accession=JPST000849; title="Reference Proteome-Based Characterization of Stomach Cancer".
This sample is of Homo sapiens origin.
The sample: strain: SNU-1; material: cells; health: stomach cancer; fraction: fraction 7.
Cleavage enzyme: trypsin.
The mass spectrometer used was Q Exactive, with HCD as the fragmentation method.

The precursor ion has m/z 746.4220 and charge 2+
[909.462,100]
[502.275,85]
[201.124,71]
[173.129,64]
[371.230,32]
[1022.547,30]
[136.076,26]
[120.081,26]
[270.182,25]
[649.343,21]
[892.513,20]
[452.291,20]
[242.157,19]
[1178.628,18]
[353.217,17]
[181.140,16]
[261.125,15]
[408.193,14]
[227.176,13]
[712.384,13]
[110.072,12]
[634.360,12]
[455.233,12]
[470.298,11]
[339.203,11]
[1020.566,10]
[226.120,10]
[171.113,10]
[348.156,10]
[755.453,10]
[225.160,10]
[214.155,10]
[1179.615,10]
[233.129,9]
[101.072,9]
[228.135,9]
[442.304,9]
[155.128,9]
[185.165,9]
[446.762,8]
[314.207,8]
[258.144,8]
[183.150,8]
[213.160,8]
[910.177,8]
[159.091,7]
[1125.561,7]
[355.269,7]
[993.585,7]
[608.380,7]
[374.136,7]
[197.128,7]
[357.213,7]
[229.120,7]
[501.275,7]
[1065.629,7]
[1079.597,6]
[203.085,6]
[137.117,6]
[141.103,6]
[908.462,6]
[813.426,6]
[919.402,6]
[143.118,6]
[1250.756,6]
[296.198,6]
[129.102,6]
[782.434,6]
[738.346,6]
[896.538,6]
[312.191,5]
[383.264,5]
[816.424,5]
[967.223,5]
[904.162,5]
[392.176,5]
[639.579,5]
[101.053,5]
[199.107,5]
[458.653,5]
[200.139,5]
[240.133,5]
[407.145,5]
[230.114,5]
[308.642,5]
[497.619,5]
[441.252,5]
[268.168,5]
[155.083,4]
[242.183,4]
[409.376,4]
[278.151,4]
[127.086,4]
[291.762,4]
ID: SIIGVIPYFPYSK[+8.0142]
Chance of being right: 99%
Modifications: a heavy SILAC label on K13 | Chemical formula: C68[13C]6H110N12[15N]2O18 | Theoretical neutral mass: 1490.8265 Da | Error: +2.0 ppm | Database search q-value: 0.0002 | Protein: Phosphoribosyl pyrophosphate synthase-associated protein 2 (PRPSAP2, O60256) | Residues: 103-115 | Neutral mass: 1490.829 Da
Marked peaks: 155.128 -> y1 | 242.157 -> y2 | 502.275 -> y4 | 649.343 -> y5 | 909.462 -> y7 | 455.233 -> y7++ | 1022.547 -> y8 | 1178.628 -> y10 | 201.124 -> b2 | 314.207 -> b3 | 371.230 -> b4 | 470.298 -> b5 | 137.117 -> y1-H2O | 296.198 -> b3-H2O | 353.217 -> b4-H2O | 452.291 -> b5-H2O | 173.129 -> a2 | 442.304 -> a5 | 143.118 -> int. IG-CO | 171.113 -> int. IG | 185.165 -> int. VI-CO | 213.160 -> int. VI | 227.176 -> int. II | 233.129 -> int. PY-CO | 261.125 -> int. PY | 270.182 -> int. IGV | 348.156 -> int. PYS | 383.264 -> int. IIGV | 408.193 -> int. PYF | 120.081 -> imm(F) | 136.076 -> imm(Y)